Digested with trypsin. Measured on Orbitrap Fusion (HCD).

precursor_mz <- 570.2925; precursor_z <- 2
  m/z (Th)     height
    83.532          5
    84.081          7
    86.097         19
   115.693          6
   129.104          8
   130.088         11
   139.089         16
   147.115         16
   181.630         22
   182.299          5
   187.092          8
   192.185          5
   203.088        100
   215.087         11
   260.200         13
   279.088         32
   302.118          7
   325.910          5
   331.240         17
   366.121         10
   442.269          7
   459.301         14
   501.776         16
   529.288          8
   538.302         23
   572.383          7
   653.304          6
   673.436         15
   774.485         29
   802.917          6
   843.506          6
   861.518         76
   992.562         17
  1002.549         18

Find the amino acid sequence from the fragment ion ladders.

With m/z 570.2925 and charge 2+, the precursor has a neutral mass of 1138.570 Da.

The y ladder begins at 19.018 (water plus a proton) and is read from the C-terminus:
y1 147.115: +128.097 = K
y2 260.200: +113.085 = L/I
y3 331.240: +71.040 = A
y4 459.301: +128.061 = Q
y5 572.383: +113.082 = L/I
y6 673.436: +101.053 = T
y7 774.485: +101.049 = T
y8 861.518: +87.033 = S
y9 992.562: +131.044 = M
From the last y ion to the intact peptide (MH+): 147.02 = M(+15.99)

For the b series, read from the N-terminus and start from a proton (1.007):
b2 279.088: +278.081 = maybe D + Y, or M + M(+15.99); order not shown
b3 366.121: +87.033 = S

Peptide matched to the spectrum: M(+15.99)MSTTIQAIK, computed mass 1138.573 Da. The steps do not tell L from I, so the letters chosen there are not shown by the ladders.

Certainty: strong
Lower-ranked matches: MM(+15.99)STTIQAIK [very weak]
Fragment annotation (top candidate):
84.08	immonium K-NH3
86.10	immonium L/I
129.10	y1-H2O
130.09	y1-NH3
147.12	y1
215.09	b2-CH4SO
260.20	y2
279.09	b2
331.24	y3
366.12	b3
442.27	y4-NH3
459.30	y4
538.30	prec-CH4SO++
572.38	y5
673.44	y6
774.49	y7
843.51	y8-H2O
861.52	y8
992.56	y9